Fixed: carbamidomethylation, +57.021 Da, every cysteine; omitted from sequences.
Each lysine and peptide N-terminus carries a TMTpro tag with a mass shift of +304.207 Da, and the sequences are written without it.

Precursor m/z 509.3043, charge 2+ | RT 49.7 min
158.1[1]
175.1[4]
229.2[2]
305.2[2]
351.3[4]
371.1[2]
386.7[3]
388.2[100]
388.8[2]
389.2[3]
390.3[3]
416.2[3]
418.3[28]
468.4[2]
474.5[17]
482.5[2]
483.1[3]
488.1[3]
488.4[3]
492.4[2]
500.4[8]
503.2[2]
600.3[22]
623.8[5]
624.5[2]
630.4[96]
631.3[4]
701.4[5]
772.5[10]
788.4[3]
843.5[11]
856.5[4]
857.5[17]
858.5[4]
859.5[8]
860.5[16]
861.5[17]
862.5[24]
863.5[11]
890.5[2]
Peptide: LPDAAAR [confident, 99%]
Modified residues: only the fixed ones | Calculated mass: 1016.5939 Da | Intensity explained: 63% | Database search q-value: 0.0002 | Stretches of unproven order: P2-D3
Matched peaks: y4 = 388.2 | b3 = 630.4 | b1 = 418.3 | y6 = 600.3 | b6 = 843.5 | b5 = 772.5 | parent-H2O^2+ = 500.4 | b4 = 701.4 | y1 = 175.1 | b3 13C = 631.3 | y2-NH3 = 229.2 | y1-NH3 = 158.1

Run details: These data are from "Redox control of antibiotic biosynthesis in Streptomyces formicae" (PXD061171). In terms of species, the sample is from Streptomyces formicae. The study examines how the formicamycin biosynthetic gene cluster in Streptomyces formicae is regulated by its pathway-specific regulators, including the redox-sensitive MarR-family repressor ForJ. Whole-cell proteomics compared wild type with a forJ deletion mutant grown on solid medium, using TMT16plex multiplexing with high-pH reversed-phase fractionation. Recorded for this sample: material: whole-cell biomass; medium: SFM agar; time: 5 days growth. Digestion protease: trypsin. Acquisition: CID on Orbitrap Eclipse. Fragment masses are of low resolution, good to about 0.5 m/z.